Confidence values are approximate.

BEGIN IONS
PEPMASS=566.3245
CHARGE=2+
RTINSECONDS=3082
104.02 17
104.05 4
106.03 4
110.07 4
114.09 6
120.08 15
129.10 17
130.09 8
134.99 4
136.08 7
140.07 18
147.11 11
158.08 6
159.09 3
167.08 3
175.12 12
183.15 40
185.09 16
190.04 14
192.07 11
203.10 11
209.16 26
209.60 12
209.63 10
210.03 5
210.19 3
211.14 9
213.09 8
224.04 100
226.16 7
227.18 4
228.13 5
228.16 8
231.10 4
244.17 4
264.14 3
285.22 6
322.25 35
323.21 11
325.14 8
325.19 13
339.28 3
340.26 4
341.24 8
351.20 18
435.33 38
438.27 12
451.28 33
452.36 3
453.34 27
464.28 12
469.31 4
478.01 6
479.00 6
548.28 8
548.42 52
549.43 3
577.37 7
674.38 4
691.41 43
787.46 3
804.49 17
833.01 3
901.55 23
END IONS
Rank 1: ETPINLLGFK
Conf.: very high, 99%
Lower-ranked matches: none in contention
Modifications: none
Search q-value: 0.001
Peak assignments: imm F 120.08 | y1-H2O 129.10 | y1-NH3 130.09 | y1 147.11 | a2 203.10 | b2-H2O 213.09 | b2 231.10 | y3 351.20 | int. PINL 438.27 | y8^2 451.28 | y4 464.28 | y5 577.37 | y6-NH3 674.38 | y6 691.41 | y7-NH3 787.46 | y7 804.49 | y8 901.55

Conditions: The enzyme used for digestion was trypsin. For these measurements the instrument was Q Exactive HF.